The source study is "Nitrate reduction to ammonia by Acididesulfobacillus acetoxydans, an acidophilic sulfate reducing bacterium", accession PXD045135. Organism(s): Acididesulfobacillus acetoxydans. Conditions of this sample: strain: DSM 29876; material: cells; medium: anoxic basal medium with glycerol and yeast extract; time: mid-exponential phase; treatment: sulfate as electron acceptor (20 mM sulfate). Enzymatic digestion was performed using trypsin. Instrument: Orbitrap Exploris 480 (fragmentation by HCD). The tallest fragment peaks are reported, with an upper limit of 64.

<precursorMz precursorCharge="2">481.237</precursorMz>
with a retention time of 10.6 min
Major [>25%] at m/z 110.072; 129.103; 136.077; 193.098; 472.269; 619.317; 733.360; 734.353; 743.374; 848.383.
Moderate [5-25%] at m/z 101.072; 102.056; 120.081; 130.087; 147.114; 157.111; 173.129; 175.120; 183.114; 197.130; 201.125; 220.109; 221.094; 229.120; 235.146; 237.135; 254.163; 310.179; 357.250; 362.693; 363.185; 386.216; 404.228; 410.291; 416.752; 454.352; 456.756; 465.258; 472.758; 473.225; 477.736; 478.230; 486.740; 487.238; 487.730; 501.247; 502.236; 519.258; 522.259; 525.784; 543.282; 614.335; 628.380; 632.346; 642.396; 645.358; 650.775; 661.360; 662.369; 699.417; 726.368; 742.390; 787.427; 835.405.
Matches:
* IDGGPPDYK	99%
Theoretical neutral mass: 960.4553 Da; Intensity explained: 30%; Backbone bonds with an ion: 6 of 8; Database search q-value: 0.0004; Protein: Sulfite reductase (NADPH) (DEACI_0669, A0A8S0X3E4); Species: Acididesulfobacillus acetoxydans; Precursor neutral mass: 960.459 Da; Residues the ladder does not order: P6-D7
Explained peaks:
129.103  y1-H2O
130.087  y1-NH3
136.077  imm. Y
147.114  y1
201.125  a2
229.120  b2
310.179  y2
519.258  b6-H2O
522.259  y4
619.317  y5
733.360  y7
848.383  y8